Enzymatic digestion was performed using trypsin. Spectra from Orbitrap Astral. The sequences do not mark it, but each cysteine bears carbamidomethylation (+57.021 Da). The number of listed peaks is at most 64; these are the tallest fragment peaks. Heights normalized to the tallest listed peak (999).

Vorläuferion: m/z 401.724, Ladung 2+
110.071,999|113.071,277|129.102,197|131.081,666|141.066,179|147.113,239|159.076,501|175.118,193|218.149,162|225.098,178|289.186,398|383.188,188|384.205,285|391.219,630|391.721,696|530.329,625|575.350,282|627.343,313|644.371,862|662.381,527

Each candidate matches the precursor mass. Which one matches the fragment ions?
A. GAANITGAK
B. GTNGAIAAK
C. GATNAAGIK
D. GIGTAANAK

It's B: GTNGAIAAK. Per candidate, the matched b and y ions number 2 for A, 6 for B, 1 for C and 2 for D.

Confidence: firm, 99%
Interpreted peaks:
147.11,y1 +K
218.15,y2 +A
289.19,y3 +A
530.33,y6 +GAI
644.37,y7 +N
159.08,b2 +GT
129.10,y1-H2O
627.34,y7-NH3
141.07,b2-H2O
131.08,a2